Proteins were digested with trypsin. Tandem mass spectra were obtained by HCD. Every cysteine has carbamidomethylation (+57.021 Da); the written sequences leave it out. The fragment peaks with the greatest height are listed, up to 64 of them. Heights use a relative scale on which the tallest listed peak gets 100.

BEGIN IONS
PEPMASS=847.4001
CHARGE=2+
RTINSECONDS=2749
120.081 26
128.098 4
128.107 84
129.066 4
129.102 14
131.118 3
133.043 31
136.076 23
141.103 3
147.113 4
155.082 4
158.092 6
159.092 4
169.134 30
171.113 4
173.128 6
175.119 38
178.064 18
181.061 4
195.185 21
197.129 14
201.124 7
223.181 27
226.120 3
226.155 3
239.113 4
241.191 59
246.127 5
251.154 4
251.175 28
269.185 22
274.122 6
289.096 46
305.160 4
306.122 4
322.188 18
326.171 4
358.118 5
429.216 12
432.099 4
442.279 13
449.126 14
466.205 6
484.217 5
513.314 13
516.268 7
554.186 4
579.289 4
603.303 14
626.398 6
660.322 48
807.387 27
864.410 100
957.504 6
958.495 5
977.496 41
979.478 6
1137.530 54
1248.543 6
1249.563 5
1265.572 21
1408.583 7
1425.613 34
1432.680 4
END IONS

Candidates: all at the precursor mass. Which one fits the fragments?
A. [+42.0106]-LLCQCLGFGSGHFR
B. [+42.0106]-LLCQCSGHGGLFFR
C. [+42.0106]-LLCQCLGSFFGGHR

Option A.

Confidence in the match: very strong, 99%
Interpreted peaks: 120.081 is Imm-F, 128.107 is a1, 133.043 is Imm-C(cam), 158.092 is y1-NH3, 171.113 is internal-LG, 175.119 is y1, 241.191 is a2, 246.127 is internal-LC-CO, 251.175 is b2-H2O, 269.185 is b2, 274.122 is internal-LC, 289.096 is internal-CQ, 305.160 is y2-NH3, 322.188 is y2, 429.216 is b3, 449.126 is internal-CQC, 516.268 is y4, 603.303 is y5, 660.322 is y6, 807.387 is y7, 864.410 is y8, 977.496 is y9, 1137.530 is y10, 1265.572 is y11, 1408.583 is y12-NH3, 1425.613 is y12